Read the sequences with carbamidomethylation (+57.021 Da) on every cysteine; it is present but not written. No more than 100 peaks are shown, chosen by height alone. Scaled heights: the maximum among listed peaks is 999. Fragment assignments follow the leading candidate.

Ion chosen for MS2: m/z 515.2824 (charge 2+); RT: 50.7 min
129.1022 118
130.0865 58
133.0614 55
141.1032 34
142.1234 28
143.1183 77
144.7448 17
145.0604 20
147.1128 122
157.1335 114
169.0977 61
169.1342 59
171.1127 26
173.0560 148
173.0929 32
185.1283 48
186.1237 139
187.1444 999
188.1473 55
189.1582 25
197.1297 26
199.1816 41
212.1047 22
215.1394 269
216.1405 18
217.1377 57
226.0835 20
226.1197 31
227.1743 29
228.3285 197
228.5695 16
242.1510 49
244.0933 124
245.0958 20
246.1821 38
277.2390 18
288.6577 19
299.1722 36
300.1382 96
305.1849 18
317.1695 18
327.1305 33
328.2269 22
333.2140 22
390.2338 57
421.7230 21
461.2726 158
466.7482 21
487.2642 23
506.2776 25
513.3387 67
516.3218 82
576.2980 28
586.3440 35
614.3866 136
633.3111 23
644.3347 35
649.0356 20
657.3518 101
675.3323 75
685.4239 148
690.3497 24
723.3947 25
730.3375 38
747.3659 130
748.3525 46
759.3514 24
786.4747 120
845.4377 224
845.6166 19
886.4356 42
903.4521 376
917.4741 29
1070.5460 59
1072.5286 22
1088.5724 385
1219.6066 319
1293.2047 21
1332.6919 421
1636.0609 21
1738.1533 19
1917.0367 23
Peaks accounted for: y1 +K at 147.11 | y7 at 675.33 | y9 +GI at 845.44 | b2 +AL at 185.13 | b3 +G at 242.15 | y1-H2O at 129.10 | y1-NH3 at 130.09 | a2 at 157.13 | p-H2O^2 at 506.28
Interpretation: ALGIADGDVAK - fairly high, 90%
Modified residues: none
Precursor error: +0.0 ppm
Explained intensity: 12%
Bond coverage: 4 of 10
Species: Kingella kingae
Observed mass: 1028.550 Da

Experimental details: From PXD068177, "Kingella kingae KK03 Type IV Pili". The biological material was derived from Kingella kingae PYKK081. Proteomic identification of proteins in purified type IV pili from wild-type Kingella kingae strain KK03, used to find the minor pilins that make up the pilus. A single pilus preparation was analysed; the rest of the study used genetics, adherence, motility and transformation assays. The sample: strain: KK03; genotype: wild type; material: purified type IV pili; medium: chocolate agar. Cleavage enzyme: trypsin. Tandem mass spectra were obtained on Orbitrap Exploris 480.